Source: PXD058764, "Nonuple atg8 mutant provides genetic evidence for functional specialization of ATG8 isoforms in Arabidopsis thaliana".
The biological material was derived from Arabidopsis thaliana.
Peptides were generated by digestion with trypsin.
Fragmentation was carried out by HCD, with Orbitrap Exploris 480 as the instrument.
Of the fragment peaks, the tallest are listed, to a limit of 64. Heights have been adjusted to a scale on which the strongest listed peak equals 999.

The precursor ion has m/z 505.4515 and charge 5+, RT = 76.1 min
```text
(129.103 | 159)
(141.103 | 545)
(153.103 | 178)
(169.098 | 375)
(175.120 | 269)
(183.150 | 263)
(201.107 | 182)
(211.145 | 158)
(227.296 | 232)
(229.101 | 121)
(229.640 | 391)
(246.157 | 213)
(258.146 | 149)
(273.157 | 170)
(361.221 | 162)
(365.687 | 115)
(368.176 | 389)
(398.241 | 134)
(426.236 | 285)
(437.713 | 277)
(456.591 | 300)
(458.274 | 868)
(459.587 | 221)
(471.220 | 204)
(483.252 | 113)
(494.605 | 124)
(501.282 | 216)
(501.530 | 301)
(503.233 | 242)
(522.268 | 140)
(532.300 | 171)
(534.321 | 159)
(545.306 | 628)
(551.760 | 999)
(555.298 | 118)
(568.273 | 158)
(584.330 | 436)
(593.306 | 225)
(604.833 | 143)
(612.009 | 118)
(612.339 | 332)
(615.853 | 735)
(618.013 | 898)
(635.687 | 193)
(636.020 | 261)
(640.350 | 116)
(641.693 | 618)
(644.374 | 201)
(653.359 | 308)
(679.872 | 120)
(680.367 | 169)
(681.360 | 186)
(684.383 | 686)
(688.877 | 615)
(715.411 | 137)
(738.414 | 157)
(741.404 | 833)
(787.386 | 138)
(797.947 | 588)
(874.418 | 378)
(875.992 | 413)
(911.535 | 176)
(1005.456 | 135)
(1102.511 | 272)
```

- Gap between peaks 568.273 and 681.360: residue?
  The gap equals 113.087 and corresponds to leucine or isoleucine (L/I), which has a residue mass of 113.084.

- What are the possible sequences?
  VANGEPLPLSQSEVPMSGHAFEAR
Estimated confidence: firm

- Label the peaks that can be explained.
  153.103 (b2-18), 175.120 (y1), 246.157 (y2), 365.687 (y6(2+)), 368.176 (y10(3+)), 426.236 (int PLSQ), 437.713 (y8(2+)), 471.220 (b5), 503.233 (y9(2+)), 522.268 (y4), 551.760 (y10(2+)), 568.273 (b6), 593.306 (y5), 653.359 (a7), 681.360 (b7), 787.386 (y7), 874.418 (y8), 1005.456 (y9), 1102.511 (y10)